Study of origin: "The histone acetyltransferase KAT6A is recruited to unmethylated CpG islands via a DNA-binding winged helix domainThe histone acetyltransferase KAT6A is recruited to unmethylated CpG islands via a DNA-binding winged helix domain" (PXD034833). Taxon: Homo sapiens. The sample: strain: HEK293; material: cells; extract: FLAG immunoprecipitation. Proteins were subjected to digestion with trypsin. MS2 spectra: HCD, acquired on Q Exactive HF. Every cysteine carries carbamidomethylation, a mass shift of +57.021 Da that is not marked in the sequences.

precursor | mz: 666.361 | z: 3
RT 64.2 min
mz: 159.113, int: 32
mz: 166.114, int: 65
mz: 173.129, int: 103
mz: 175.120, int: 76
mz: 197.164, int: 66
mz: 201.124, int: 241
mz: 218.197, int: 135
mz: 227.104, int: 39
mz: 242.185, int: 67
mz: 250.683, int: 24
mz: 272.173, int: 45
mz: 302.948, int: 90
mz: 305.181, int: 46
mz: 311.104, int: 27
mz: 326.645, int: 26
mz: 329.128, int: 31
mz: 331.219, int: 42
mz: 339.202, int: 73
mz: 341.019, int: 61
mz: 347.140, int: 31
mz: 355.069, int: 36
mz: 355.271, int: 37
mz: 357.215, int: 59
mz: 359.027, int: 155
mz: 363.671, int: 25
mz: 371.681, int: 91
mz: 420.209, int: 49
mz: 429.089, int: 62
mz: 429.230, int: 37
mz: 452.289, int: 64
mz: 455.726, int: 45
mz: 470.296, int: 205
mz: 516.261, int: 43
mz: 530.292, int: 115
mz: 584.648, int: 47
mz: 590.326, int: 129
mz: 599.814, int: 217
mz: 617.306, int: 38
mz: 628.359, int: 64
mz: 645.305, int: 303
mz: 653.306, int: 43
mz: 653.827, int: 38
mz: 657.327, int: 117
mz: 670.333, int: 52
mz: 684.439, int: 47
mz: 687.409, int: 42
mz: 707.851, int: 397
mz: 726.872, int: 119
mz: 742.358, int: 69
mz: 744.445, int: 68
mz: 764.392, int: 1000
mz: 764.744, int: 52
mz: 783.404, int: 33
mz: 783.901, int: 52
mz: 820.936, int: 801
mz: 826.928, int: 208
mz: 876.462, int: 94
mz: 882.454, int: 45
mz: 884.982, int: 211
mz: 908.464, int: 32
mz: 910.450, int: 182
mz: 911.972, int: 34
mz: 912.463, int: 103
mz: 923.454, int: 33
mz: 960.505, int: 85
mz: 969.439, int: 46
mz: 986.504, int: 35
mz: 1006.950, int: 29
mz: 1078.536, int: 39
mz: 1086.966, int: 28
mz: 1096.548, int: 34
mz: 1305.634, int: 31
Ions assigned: 175.12 y(1) +R, 331.22 y(2) +R, 166.11 y(2)(2+), 599.81 y(10)(2+), 657.33 y(11)(2+) +D, 707.85 y(12)(2+) +T, 764.39 y(13)(2+) +I, 820.94 y(14)(2+) +I, 884.98 y(15)(2+) +K, 590.33 y(15)(3+), 357.22 b(3) +DLK, 470.30 b(4) +I, 911.97 b(16)(2+), 969.44 y(8)-NH3, 876.46 y(15)-NH3(2+), 339.20 b(3)-H2O, 452.29 b(4)-H2O, 201.12 a(2), 227.10 int PE, 242.19 int LK, 355.27 int LKI
Leading candidate: DLKIITDVIGNPEEERR (secure, 99%)
PTMs: none
Chemical formula: C85H145N25O30
Backbone bonds with an ion: 8 of 16
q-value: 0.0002
Organism: Homo sapiens
Neutral mass: 1996.061 Da
Stretches of unproven order: D1-L2, V8-E15
Looks chimeric with: VRMEEPPAVSLLQDWSRHPQGTK/4 at m/z 666.09, with 305.18 y(3), 516.26 b(4), 530.29 y(5), 645.31 b(5), 742.36 b(6), 910.45 b(8), 1096.55 b(10)